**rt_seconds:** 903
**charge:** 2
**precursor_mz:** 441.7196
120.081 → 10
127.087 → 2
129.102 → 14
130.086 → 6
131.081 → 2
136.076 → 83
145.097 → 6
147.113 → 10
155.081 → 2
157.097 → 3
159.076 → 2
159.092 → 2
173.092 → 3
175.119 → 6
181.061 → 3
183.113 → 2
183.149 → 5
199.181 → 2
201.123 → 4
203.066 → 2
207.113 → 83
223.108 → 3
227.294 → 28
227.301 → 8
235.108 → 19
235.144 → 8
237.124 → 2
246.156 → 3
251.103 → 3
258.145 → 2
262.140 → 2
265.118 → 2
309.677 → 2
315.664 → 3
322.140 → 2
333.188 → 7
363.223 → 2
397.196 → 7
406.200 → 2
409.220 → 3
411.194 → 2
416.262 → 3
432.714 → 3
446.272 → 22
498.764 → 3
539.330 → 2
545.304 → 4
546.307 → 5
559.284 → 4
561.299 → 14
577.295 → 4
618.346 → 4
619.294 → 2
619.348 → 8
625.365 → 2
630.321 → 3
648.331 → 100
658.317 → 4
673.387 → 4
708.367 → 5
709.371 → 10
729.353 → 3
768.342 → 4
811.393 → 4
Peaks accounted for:
y6: 648.331
imm(Y): 136.076
a2: 207.113
y4: 446.272
b2: 235.108
y5: 561.299
y3: 333.188
b7(2+): 397.196
y7: 811.393
internal LS: 201.123
prec-H2O(2+): 432.714
y6-H2O(2+): 315.664
y6-H2O: 630.321
internal YS: 251.103
internal YS-CO: 223.108
y2: 246.156
b3: 322.140
y7(2+): 406.200
internal LS-H2O: 183.113
internal SD: 203.066
Candidate: AYSDLSRA
Probability correct: 0.99
Other contenders: none
Theoretical neutral mass: 881.4243 Da
Precursor mass error: +0.4 ppm
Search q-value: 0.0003
Species: Homo sapiens
Residues whose order the peaks leave open: none

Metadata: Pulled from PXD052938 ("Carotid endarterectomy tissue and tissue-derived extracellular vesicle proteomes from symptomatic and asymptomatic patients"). Sampled organism(s): Homo sapiens. The digest was prepared with trypsin. Fragmentation: HCD; instrument: Orbitrap Exploris 480.